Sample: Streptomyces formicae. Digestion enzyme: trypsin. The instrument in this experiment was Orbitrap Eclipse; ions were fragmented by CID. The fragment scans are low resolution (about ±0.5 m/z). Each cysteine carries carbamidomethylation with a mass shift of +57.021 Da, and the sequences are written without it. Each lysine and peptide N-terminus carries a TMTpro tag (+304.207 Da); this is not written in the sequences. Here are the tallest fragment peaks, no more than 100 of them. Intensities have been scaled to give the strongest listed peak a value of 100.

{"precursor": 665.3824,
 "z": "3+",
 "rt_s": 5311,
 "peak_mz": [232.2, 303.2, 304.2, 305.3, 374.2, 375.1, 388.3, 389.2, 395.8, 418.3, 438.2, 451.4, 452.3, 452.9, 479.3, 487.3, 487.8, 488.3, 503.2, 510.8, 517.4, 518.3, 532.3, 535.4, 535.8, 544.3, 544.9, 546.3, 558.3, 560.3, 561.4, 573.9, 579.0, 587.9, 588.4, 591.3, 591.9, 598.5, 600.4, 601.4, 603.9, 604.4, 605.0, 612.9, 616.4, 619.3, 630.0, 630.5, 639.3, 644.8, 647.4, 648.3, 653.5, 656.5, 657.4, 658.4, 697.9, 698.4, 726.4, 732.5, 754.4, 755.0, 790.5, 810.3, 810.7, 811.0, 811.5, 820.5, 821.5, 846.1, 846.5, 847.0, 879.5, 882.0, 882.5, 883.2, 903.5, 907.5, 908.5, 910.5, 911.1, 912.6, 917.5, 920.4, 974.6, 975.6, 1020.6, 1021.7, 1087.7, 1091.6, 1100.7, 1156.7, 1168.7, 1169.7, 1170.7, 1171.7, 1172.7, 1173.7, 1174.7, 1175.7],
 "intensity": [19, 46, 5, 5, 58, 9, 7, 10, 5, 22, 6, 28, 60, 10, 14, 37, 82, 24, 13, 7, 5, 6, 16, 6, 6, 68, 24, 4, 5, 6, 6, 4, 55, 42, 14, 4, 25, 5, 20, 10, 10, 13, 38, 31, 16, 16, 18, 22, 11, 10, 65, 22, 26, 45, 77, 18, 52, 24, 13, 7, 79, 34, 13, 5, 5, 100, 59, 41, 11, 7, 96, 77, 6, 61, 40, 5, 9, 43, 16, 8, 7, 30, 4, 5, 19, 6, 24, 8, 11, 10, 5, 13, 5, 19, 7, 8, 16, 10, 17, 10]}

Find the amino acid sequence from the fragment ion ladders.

The precursor's neutral mass is 1993.125 Da, given m/z 665.3824 and charge 3+.

y ladder from the C-terminus, baseline water + proton = 19.018:
y2 232.2: +213.2 = maybe G + R, or N + V; order not shown
y3 303.2: +71.0 = A
y4 374.2: +71.0 = A
y5 487.3: +113.1 = L/I
y6 600.4: +113.1 = L/I
y7 657.4: +57.0 = G
y8 820.5: +163.1 = Y
y9 907.5: +87.0 = S
y10 1020.6: +113.1 = L/I
y11 1091.6: +71.0 = A
Delta mass, final y ion to intact peptide (MH+): 902.5 = an open gap

Beginning at a proton (1.007), read the b ions from the N-terminus:
b2 532.3: +531.3 = maybe A + R, or L/I + N, or Q + V, after taking off the terminal +304.21; order not shown
b3 619.3: +87.0 = S
b5 790.5: +171.2 = maybe G + N; order not shown
b6 903.5: +113.0 = L/I
b7 974.6: +71.1 = A
b8 1087.7: +113.1 = L/I
b9 1174.7: +87.0 = S

That gives <531.3>S<171.2>LALSYGLLAA<213.2>; these steps do not settle the rest. Any L could be I.

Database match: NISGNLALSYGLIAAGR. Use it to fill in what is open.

Gap 531.3 -> [TMTpro]-NI (531.334)
Gap 171.2 -> GN (171.064)
Gap 213.2 -> GR (213.123)
Peptide mass: 1993.128 Da (calculated).

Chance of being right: 0.99
Marked peaks: 811.0 b13++, 846.5 b14++, 754.4 b12++, 657.4 y7+, 544.3 b8++, 882.0 b15++, 374.2 y4+, 579.0 b9-H2O++, 697.9 b11++, 303.2 y3+, 907.5 y9+, 587.9 b9++, 820.5 y8+, 487.3 y5+, 1020.6 y10+, 600.4 y6+, 974.6 b7+, 232.2 y2+, 1174.7 b9+, 908.5 y9+ iso1, 532.3 b2+, 619.3 b3+, 1156.7 b9-H2O+, 790.5 b5+, 1087.7 b8+, 821.5 y8+ iso1, 1175.7 b9+ iso1, 1091.6 y11+, 375.1 y4+ iso1, 903.5 b6+, 910.5 b16++, 1021.7 y10+ iso1, 510.8 y10++, 535.4 b8-H2O++, 975.6 b7+ iso1, 546.3 y11++